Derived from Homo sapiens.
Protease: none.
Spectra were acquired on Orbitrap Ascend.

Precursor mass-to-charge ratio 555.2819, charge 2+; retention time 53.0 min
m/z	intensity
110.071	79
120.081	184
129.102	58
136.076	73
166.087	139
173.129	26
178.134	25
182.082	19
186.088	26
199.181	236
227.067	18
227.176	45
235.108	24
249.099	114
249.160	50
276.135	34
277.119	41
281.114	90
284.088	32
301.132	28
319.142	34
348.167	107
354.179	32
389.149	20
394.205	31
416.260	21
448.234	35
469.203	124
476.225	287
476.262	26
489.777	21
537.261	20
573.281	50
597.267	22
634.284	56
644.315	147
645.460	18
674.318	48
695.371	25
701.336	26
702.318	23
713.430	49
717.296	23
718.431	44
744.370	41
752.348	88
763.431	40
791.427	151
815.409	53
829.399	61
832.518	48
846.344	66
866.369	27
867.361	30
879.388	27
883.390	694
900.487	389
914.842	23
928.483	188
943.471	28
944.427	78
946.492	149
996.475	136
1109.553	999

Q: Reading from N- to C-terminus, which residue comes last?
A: Tyrosine, written Y.

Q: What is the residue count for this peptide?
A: 9 residues long.

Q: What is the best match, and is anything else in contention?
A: LIMGRGYHY
Posterior probability: 0.99
Could also be: none in contention

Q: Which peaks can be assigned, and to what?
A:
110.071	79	immonium H
120.081	184	?
129.102	58	?
136.076	73	immonium Y
166.087	139	?
173.129	26	?
178.134	25	?
182.082	19	y1
186.088	26	?
199.181	236	a2
227.067	18	?
227.176	45	b2
235.108	24	?
249.099	114	?
249.160	50	?
276.135	34	?
277.119	41	?
281.114	90	?
284.088	32	?
301.132	28	y2-H2O
319.142	34	y2
348.167	107	y5²⁺
354.179	32	?
389.149	20	?
394.205	31	?
416.260	21	?
448.234	35	?
469.203	124	?
476.225	287	?
476.262	26	?
489.777	21	?
537.261	20	?
573.281	50	?
597.267	22	?
634.284	56	?
644.315	147	?
645.460	18	?
674.318	48	?
695.371	25	?
701.336	26	?
702.318	23	?
713.430	49	?
717.296	23	?
718.431	44	?
744.370	41	?
752.348	88	y6
763.431	40	a7
791.427	151	b7
815.409	53	?
829.399	61	?
832.518	48	?
846.344	66	?
866.369	27	y7-NH3
867.361	30	?
879.388	27	?
883.390	694	y7
900.487	389	a8
914.842	23	?
928.483	188	b8
943.471	28	?
944.427	78	?
946.492	149	?
996.475	136	y8
1109.553	999	p

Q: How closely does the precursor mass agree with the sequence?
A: The m/z should be 555.2817 in theory, so the error is +0.4 ppm.

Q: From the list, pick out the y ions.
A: y1, y2, y5, y6, y7 and y8.